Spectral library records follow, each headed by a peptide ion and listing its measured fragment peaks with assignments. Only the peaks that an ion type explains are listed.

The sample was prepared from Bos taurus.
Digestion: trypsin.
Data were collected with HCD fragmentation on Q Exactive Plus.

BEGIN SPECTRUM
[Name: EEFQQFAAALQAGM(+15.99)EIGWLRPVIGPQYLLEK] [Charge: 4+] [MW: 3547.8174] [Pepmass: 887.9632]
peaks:
120.081 → 79 <imm(F)>
129.102 → 24 <y1-H2O>
136.076 → 32 <imm(Y)>
159.092 → 29 <imm(W)>
231.097 → 18 <a2>
241.082 → 20 <b2-H2O>
242.150 → 38 <internal LQ>
259.093 → 27 <b2>
313.187 → 18 <internal ALQ>
387.165 → 22 <internal EFQ-H2O>
388.150 → 21 <b3-H2O>
389.241 → 24 <y3>
405.178 → 19 <internal EFQ>
644.267 → 23 <b5-H2O>
662.279 → 17 <b5>
706.919 → 20 <y12^2+>
707.420 → 23 <y12^2+ isotope>
763.463 → 18 <y13^2+>
791.339 → 28 <b6-H2O>
809.347 → 18 <b6>
856.500 → 31 <y14^2+>
880.382 → 20 <b7>
885.010 → 100 <y15^2+>
941.553 → 36 <y16^2+>
1006.068 → 32 <y17^2+>
1022.457 → 53 <b9>
1076.104 → 55 <y19-CH4SO^2+>
1108.101 → 92 <y19^2+>
1111.619 → 38 <y20-CH4SO^2+>
1143.621 → 85 <y20^2+>
1199.143 → 21 <y21-NH3^2+>
1207.656 → 39 <y21^2+>
1256.727 → 19 <y11>
END SPECTRUM
Certainty: 0.99

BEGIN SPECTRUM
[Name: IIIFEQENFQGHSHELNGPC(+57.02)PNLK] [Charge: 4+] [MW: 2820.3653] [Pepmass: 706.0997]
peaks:
120.081 → 31 <imm(F)>
129.102 → 4 <y1-H2O>
147.113 → 5 <y1>
199.181 → 100 <a2>
212.103 → 5 <internal PN>
227.175 → 59 <b2>
233.165 → 36 <internal IF-CO>
240.098 → 7 <internal EQ-H2O>
249.123 → 12 <internal FE-CO>
258.110 → 6 <internal EQ>
261.160 → 19 <internal IF>
277.118 → 11 <internal FE>
340.259 → 6 <b3>
390.204 → 5 <internal IFE>
405.177 → 5 <internal FEQ>
471.293 → 17 <y4>
728.381 → 7 <y6>
780.373 → 7 <y14^2+>
785.398 → 19 <y7>
828.042 → 4 <y21^3+>
828.379 → 10 <y21^3+ isotope>
835.894 → 6 <y15-NH3^2+>
899.443 → 8 <y8>
917.938 → 5 <y16^2+>
918.436 → 6 <y16^2+ isotope>
974.958 → 8 <y17^2+>
975.457 → 11 <y17^2+ isotope>
1012.532 → 4 <y9>
1030.970 → 7 <y18-NH3^2+>
1039.479 → 9 <y18^2+>
1094.999 → 10 <y19-NH3^2+>
1103.514 → 5 <y19^2+>
1104.006 → 8 <y19^2+ isotope>
1159.522 → 6 <y20-NH3^2+>
1168.033 → 8 <y20^2+>
END SPECTRUM
Certainty: 0.99

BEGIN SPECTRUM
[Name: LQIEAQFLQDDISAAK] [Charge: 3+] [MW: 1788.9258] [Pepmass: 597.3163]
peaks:
120.081 → 100 <imm(F)>
129.102 → 20 <y1-H2O>
130.087 → 10 <y1-NH3>
147.113 → 27 <y1>
200.104 → 8 <internal AQ>
242.150 → 33 <b2>
243.134 → 7 <internal IE>
261.160 → 52 <internal FL>
289.185 → 8 <y3>
376.219 → 19 <y4>
415.205 → 9 <y8-H2O^2+>
489.304 → 8 <y5>
604.329 → 8 <y6>
683.373 → 18 <b6>
719.354 → 41 <y7>
829.406 → 10 <y8-H2O>
847.413 → 37 <y8>
END SPECTRUM
Certainty: 0.99